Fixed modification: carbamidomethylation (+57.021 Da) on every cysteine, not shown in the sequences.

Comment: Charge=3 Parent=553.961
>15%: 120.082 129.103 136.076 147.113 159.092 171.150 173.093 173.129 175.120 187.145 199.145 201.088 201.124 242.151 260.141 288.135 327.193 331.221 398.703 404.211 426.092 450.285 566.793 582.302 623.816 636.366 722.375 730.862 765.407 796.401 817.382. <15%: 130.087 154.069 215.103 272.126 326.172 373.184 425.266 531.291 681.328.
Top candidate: [Formyl]-RKPGDVDVEWFKR - 0.40; else RK[Formyl]PGDVDVEWFKR - 0.20
The site of the modification is ambiguous.
Precursor neutral mass: 1658.861 Da
Peak identities for the first candidate:
175.120 y(1)
450.285 y(3)
636.366 y(4)
765.407 y(5)
582.302 b(5)
796.401 b(7)
398.703 b(7)++
272.126 GDV internal
120.082 F immonium
159.092 W immonium

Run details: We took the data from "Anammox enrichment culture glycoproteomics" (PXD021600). The study covers Candidatus Kuenenia stuttgartensis and Candidatus Brocadia sapporoensis. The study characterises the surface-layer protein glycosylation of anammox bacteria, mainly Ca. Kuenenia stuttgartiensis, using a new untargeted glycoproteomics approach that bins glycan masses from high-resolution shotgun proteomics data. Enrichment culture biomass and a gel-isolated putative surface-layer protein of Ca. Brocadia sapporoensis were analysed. Digestion: trypsin. Spectra were acquired by HCD fragmentation; the instrument was Q Exactive.